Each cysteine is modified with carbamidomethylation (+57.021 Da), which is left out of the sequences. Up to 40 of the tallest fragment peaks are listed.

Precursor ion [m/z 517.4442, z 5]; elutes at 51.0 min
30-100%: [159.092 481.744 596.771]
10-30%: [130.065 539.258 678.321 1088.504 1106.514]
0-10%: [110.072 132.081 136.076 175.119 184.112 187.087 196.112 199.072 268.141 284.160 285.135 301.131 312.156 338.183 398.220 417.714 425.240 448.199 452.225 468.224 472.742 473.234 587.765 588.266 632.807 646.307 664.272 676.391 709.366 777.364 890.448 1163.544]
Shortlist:
- ESILFHYTDWVDDQRPENYR - 0.99
Monoisotopic mass: 2582.1826 Da
Precursor mass error: +0.8 ppm
Matched intensity: 83%
Cleavages seen: 11 of 19
Taxon: Homo sapiens
Order taken from the database: E1-Y7, T8-D9, P16-E17
Ions assigned: 110.072 (H immonium), 136.076 (Y immonium), 159.092 (W immonium), 175.119 (y1), 199.072 (b2-H2O), 285.135 (FH internal), 301.131 (HY internal), 312.156 (b3-H2O), 338.183 (y2), 398.220 (LFH internal), 417.714 (y6++), 425.240 (b4-H2O), 448.199 (FHY internal), 452.225 (y3), 472.742 (y7-H2O++), 473.234 (y7-NH3++), 481.744 (y7++), 539.258 (y8++), 587.765 (y9-H2O++), 596.771 (y9++), 646.307 (y10++), 678.321 (y5), 709.366 (b6-H2O), 890.448 (b7), 1088.504 (b9-H2O), 1106.514 (b9)

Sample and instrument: Sample: Homo sapiens. Proteolysis: trypsin. The peptide ions were fragmented by HCD.